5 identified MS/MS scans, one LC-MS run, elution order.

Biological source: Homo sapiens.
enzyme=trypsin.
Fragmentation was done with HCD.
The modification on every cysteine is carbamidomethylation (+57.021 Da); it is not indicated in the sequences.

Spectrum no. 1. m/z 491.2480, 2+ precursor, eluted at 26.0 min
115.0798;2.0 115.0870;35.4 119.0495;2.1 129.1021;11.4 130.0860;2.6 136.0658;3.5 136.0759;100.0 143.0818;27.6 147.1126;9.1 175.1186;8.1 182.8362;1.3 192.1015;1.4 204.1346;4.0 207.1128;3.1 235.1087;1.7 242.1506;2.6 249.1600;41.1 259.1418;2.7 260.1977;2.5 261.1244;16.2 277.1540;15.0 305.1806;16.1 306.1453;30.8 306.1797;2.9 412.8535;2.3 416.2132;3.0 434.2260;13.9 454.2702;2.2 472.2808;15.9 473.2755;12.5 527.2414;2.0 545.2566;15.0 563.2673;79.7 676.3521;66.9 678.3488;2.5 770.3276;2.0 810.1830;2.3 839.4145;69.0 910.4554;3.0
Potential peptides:
1. AAYLQ[Deamidated]ETGK, 99%
Mods: deamidation on Q5
Mass error: -0.0 ppm
Order taken from the database: none
Fragment assignments:
ion	m/z
imm. Y	136.0759
y5	563.2673
y7	839.4145
y6	676.3521
int(YL-CO)	249.1600
a2	115.0870
b3	306.1453
b2	143.0818
y3	305.1806
y5-H2O	545.2566
int(YL)	277.1540
y4	434.2260
y1-H2O	129.1021
y1	147.1126
y2	204.1346
int(AY-CO)	207.1128
y4-H2O	416.2132
y8	910.4554
y1-NH3	130.0860
int(AY)	235.1087

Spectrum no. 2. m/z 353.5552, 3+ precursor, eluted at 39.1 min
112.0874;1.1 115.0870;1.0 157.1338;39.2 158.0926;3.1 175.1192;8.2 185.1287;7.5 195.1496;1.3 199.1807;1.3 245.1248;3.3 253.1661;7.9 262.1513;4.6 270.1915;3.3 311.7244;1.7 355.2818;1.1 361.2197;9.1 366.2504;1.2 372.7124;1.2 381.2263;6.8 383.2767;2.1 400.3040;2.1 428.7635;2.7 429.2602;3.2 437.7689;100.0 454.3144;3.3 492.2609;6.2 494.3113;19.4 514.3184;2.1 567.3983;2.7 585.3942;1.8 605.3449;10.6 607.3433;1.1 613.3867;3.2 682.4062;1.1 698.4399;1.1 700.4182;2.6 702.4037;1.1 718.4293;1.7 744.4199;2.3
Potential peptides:
1. ALIRIMVSR, 99%
Mods: none
Mass error: +0.7 ppm
Order taken from the database: none
Fragment assignments:
ion	m/z
y7++	437.7689
a2	157.1338
y8++	494.3113
y5	605.3449
y3	361.2197
y1	175.1192
b2	185.1287
y6++	381.2263
y4	492.2609
y2	262.1513
y2-NH3	245.1248
b4	454.3144
int(IR)	270.1915
y7-NH3++	429.2602
y1-NH3	158.0926
y7-H2O++	428.7635
b5	567.3983
y6-NH3	744.4199
int(LIR)	383.2767
int(IRIM)	514.3184
y6-NH3++	372.7124
b6	698.4399
imm. R-NH3	112.0874

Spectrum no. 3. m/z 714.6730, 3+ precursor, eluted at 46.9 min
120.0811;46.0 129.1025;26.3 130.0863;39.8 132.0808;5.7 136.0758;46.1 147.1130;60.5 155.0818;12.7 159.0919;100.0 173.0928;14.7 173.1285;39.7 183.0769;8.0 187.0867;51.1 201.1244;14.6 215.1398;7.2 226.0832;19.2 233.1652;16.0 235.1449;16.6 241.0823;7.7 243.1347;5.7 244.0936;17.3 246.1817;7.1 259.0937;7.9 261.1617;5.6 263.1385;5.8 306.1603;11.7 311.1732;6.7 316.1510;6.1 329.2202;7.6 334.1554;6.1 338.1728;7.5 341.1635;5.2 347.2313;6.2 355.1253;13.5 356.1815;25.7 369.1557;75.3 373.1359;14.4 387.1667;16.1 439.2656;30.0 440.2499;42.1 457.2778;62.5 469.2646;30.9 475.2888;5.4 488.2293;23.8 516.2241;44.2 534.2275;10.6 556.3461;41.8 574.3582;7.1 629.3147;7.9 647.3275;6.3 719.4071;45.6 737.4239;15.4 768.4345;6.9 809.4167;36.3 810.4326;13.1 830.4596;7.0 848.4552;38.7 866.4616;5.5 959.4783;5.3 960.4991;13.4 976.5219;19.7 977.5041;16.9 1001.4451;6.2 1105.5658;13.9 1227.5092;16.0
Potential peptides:
1. Q[Deamidated]AWFIENEEQEYVQTVK, 99%
Mods: deamidation on Q1
Mass error: +0.9 ppm
Order taken from the database: Q1-W3, F4-I5, E6-Q10
Fragment assignments:
ion	m/z
imm. W	159.0919
b3-H2O	369.1557
y4-H2O	457.2778
y1	147.1130
imm. Y	136.0758
imm. F	120.0811
y6-H2O	719.4071
b4-H2O	516.2241
y5-H2O	556.3461
y1-NH3	130.0863
int(TV-CO)	173.1285
y7-H2O	848.4552
y1-H2O	129.1025
y8-H2O	976.5219
int(EN-H2O)	226.0832
int(EN)	244.0936
y8-NH3	977.5041
int(YV-CO)	235.1449
b3	387.1667
int(FI-CO)	233.1652
y6	737.4239
a2	173.0928
int(TV)	201.1244
int(ENE)	373.1359
y9-H2O	1105.5658
int(ENE-H2O)	355.1253
int(WF-CO)	306.1603
b2-H2O	183.0769
int(EE)	259.0937
b5-H2O	629.3147
int(EE-H2O)	241.0823
y3-H2O	329.2202
int(IE-CO)	215.1398
y5	574.3582
y2	246.1817
b5	647.3275
y3	347.2313
b8-H2O	1001.4451
int(WF)	334.1554
int(YV)	263.1385
int(IE)	243.1347
int(FI)	261.1617
y7	866.4616
y4	475.2888

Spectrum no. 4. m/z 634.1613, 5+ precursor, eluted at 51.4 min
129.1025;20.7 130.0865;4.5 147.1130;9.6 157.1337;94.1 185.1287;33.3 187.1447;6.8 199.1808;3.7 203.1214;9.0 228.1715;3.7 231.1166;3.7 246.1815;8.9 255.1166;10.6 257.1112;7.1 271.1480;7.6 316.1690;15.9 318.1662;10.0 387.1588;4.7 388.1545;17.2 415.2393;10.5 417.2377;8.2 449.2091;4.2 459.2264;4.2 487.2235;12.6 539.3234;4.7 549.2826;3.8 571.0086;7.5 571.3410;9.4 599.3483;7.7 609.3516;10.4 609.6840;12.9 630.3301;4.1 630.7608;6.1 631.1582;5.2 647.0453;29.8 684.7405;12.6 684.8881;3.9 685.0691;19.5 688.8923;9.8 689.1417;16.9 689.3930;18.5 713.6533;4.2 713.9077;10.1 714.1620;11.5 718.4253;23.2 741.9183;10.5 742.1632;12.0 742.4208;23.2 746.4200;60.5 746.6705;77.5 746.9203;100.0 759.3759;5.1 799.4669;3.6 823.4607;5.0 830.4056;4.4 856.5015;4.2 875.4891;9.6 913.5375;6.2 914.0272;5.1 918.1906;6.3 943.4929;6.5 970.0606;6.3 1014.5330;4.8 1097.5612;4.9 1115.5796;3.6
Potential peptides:
1. AIMVKGVDEATIIDILTKRNNAQRQQIK, 90%
Mods: none
Mass error: +1.4 ppm
Order taken from the database: A1-I2, G6-V7, D8-E9, L16-I27
Fragment assignments:
ion	m/z
a2	157.1337
b2	185.1287
y16+++	647.0453
y18+++	718.4253
y1-H2O	129.1025
y17+++ 13C	685.0691
b3	316.1690
y15+++ 13C	609.6840
y17+++	684.7405
b4	415.2393
y15+++	609.3516
y1	147.1130
y23+++	875.4891
y14+++ 13C	571.3410
y14+++	571.0086
b9	943.4929
y16++	970.0606
y24+++	918.1906
precursor-NH3^5	630.7608
y21+++	823.4607
b11-H2O	1097.5612
b10	1014.5330
y1-NH3	130.0865
b11-H2O++	549.2826
y13++	799.4669
b11	1115.5796

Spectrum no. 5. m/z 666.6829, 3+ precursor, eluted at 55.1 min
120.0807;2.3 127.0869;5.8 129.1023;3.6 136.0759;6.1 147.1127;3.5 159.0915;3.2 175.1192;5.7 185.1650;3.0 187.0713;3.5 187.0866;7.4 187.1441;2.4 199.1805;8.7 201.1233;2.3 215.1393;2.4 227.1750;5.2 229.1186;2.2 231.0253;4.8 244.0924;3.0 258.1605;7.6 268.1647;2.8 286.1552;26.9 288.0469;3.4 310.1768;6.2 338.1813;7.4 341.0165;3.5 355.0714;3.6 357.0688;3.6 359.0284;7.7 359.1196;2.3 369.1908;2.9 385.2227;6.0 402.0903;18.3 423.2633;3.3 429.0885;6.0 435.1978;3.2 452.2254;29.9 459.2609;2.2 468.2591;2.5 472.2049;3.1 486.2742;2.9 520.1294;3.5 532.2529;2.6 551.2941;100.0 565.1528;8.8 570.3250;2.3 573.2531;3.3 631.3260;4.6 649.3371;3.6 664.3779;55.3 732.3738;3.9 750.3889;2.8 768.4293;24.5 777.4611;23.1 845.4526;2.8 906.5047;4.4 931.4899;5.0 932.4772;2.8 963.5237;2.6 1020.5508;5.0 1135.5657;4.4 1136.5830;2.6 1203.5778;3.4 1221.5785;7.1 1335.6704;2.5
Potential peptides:
1. VWVTYTLDGGELIVNYR, 99%
Mods: none
Mass error: +0.5 ppm
Order taken from the database: V1-W2
Fragment assignments:
ion	m/z
y4	551.2941
y5	664.3779
y3	452.2254
b2	286.1552
y6	777.4611
int(LI-CO)	199.1805
a2	258.1605
y2	338.1813
b11	1221.5785
imm. Y	136.0759
b3	385.2227
y1	175.1192
int(LI)	227.1750
y9	1020.5508
b5-H2O	631.3260
y10	1135.5657
y7	906.5047
b6-H2O	732.3738
b5	649.3371
int(GE)	187.0713
b11-H2O	1203.5778
imm. W	159.0915
y3-NH3	435.1978
int(GGE)	244.0924
b4	486.2742
b6	750.3889
b7-H2O	845.4526
y8	963.5237
b4-H2O	468.2591
int(TL)	215.1393
int(TL-CO)	187.1441
int(DGGE)	359.1196
int(VT)	201.1233
int(LD)	229.1186